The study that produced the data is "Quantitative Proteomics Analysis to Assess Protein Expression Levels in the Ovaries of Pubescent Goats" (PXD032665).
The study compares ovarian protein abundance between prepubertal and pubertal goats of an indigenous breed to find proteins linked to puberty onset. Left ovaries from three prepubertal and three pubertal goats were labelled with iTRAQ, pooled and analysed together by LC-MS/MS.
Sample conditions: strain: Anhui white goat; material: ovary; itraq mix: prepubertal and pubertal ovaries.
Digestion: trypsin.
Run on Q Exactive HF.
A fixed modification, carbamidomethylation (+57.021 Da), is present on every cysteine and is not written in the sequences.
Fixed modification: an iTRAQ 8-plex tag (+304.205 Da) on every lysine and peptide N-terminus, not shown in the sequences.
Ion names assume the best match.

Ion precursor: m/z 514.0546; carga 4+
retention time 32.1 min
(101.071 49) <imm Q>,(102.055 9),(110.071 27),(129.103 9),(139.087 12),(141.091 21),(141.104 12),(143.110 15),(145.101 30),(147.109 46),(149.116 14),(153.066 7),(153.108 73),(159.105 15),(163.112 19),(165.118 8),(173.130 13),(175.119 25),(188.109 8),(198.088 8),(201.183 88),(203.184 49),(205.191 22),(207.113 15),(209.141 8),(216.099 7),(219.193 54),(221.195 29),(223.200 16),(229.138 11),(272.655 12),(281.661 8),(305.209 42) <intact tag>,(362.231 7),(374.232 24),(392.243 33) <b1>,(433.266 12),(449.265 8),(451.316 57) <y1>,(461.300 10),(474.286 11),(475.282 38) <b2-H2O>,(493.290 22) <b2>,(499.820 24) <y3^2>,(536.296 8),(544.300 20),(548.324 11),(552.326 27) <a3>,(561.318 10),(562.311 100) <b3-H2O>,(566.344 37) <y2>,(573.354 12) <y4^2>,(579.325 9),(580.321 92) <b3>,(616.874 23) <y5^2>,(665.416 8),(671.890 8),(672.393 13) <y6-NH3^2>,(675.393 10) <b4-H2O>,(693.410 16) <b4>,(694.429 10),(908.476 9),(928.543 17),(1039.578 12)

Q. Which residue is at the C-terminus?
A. Lysine, K.

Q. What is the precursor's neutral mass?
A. Subtract 1.00728 from the m/z and multiply the result by 4: 2052.189 Da.

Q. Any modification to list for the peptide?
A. The answer is no.

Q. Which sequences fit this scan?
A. STSIQSFKDK
Certainty: 99%

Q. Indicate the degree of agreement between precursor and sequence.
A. From the calculated m/z, 514.0569, an error of -4.4 ppm follows.

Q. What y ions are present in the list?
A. y1, y2, y3, y4 and y5.